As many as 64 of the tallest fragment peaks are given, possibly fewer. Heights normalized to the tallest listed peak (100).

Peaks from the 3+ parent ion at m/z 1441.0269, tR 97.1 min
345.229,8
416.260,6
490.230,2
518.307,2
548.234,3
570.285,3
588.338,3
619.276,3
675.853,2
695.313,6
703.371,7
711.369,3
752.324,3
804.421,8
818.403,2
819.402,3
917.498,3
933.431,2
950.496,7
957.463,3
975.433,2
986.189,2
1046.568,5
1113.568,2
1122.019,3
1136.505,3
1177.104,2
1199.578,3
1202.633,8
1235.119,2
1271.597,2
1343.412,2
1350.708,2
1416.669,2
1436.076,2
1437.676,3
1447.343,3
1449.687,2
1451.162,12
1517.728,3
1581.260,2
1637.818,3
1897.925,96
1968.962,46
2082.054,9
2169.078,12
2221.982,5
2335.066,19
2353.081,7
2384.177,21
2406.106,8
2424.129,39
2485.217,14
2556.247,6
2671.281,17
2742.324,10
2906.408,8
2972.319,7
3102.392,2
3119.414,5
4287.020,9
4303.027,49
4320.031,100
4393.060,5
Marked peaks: 345.229 (y3), 416.260 (y4), 490.230 (b4), 548.234 (internal PYSEA), 588.338 (y6), 675.853 (y13²⁺), 703.371 (y7), 711.369 (y14²⁺), 804.421 (y8), 818.403 (b7), 819.402 (y16²⁺), 917.498 (y9), 933.431 (b8), 1271.597 (b11-NH3), 1350.708 (y13), 1416.669 (b12), 1581.260 (y30²⁺), 1637.818 (y16), 1897.925 (y18), 1968.962 (y19), 2082.054 (y20), 2169.078 (y21), 2221.982 (b20-H2O), 2335.066 (b21-H2O), 2353.081 (b21), 2384.177 (y23), 2406.106 (b22-H2O), 2424.129 (b22), 2485.217 (y24), 2556.247 (y25), 2671.281 (y26), 2742.324 (y27)
Best candidate: M(+15.99)QLTQSLDNLQQYADATSQSLAPYSEAFGTQLTDATAAVR - 99%
Mods: oxidation on M1 | Molecular formula: C184H290N50O68S | Monoisotopic mass: 4320.0492 Da | Mass error: +2.2 ppm | Share of listed intensity explained: 58% | Cleavages seen: 23 of 39 | Neutral mass: 4320.059 Da

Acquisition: Digestion enzyme: trypsin. These spectra were measured on timsTOF Pro.